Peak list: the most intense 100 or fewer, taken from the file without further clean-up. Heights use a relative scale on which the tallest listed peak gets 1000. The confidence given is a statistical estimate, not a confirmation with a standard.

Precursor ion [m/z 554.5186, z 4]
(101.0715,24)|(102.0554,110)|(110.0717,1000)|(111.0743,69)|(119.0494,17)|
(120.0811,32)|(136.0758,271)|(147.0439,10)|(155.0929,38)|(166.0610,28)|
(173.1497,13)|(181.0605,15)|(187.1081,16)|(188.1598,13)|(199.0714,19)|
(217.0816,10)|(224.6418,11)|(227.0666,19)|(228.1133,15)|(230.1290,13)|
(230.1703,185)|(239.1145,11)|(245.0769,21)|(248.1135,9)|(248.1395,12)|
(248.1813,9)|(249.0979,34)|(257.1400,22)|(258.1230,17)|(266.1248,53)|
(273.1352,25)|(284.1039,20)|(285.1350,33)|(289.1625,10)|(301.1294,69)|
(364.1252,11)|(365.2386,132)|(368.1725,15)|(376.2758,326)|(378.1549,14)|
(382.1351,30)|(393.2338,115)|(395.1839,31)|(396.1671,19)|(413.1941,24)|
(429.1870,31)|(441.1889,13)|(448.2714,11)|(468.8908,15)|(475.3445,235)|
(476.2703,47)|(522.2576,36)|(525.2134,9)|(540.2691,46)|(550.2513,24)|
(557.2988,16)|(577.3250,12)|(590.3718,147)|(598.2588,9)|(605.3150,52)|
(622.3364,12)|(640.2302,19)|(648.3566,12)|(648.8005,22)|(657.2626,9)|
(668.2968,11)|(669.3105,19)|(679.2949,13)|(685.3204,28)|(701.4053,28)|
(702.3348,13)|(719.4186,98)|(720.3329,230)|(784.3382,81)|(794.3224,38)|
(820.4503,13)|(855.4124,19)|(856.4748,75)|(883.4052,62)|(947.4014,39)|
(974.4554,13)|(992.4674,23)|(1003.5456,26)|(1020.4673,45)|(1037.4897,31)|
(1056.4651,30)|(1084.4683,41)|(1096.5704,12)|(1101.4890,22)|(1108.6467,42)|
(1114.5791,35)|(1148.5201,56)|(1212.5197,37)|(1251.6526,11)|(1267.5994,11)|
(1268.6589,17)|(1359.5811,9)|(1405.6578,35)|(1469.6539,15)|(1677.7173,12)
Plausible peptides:
* (tmt)-YM(ox)EDYHQFHEDVK(tmt)	99%
Modified residues: a TMT 6/10/11-plex tag on the N-terminus, oxidation on M2 and a TMT 6/10/11-plex tag on K13 | Formula: C94[13C]8H145N21[15N]2O30S | Monoisotopic mass: 2214.0457 Da | Mass error: -0.2 ppm | Matched intensity: 77% | Backbone bonds with an ion: 12 of 12 | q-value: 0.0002 | Organism: Homo sapiens | Precursor neutral mass: 2214.045 Da
Peak assignments: 376.2758: y1 | 475.3445: y2 | 590.3718: y3 | 719.4186: y4 | 856.4748: y5 | 1003.5456: y6 | 1268.6589: y8 | 393.2338: b1 | 540.2691: b2 | 669.3105: b3 | 784.3382: b4 | 947.4014: b5 | 1084.4683: b6 | 1212.5197: b7 | 1359.5811: b8 | 701.4053: y4-H2O | 1114.5791: y7-NH3 | 557.2988: y7-H2O 2+ | 476.2703: b2-CH4SO | 522.2576: b2-H2O | 605.3150: b3-CH4SO | 883.4052: b5-CH4SO | 1020.4673: b6-CH4SO | 1148.5201: b7-CH4SO | 365.2386: a1 | 1056.4651: a6 | 217.0816: ED-CO internal | 227.0666: ED-H2O internal | 245.0769: ED internal | 257.1400: FH-CO internal | 266.1248: HQ internal | 273.1352: YH-CO internal | 285.1350: FH internal | 301.1294: YH internal | 364.1252: HED-H2O internal | 382.1351: HED internal | 413.1941: HQF internal | 429.1870: YHQ internal | 550.2513: HQFH internal | 101.0715: imm Q | 102.0554: imm E | 110.0717: imm H | 120.0811: imm F | 136.0758: imm Y | 230.1703: whole tag | 111.0743: imm H isotope

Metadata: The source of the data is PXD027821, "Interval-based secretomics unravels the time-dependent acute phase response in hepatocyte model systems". Sample source (organism): Homo sapiens. The study measures time-resolved protein secretion of the hepatocyte cell lines HepG2 and HepaRG after acute-phase stimulation with IL1b or IL6, using short serum-free collection windows over several days. It also tests ADAM and matrix metalloprotease inhibitors, such as TAPI-0, for their effect on cell surface shedding. Samples were multiplexed with TMT labels. Sample conditions: material: secretome (cell culture supernatant). The digestion used trypsin. These spectra were measured on Q Exactive.